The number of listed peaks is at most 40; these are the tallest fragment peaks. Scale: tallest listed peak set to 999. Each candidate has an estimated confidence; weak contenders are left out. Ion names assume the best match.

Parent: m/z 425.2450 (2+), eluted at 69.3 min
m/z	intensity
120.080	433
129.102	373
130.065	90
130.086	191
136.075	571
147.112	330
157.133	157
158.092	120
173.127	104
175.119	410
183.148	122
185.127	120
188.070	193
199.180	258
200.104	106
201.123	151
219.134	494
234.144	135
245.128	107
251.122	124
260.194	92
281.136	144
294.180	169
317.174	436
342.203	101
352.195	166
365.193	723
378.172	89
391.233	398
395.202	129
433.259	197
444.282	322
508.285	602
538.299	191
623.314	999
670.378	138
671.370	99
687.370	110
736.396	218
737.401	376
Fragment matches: 136.075 = immonium Y, 158.092 = y1-NH3+, 175.119 = y1+, 199.180 = a2+, 342.203 = b3+, 378.172 = y3-NH3+, 395.202 = y3+, 508.285 = y4+, 623.314 = y5+, 736.396 = y6+
Likeliest peptide: LLDLGYR - secure, 98%
PTMs: none
Chemical formula: C39H64N10O11
Measured neutral mass: 848.475 Da
Residues the ladder does not order: G5-Y6

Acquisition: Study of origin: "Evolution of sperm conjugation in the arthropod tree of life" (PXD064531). Recorded for this sample: organism: Cuerna striata; material: spermatostyles (pooled from several males); extract: SDS-PAGE gel slice, in-gel tryptic digest; fraction: gel slice 3. Digested with trypsin. The data come from Orbitrap Fusion Lumos.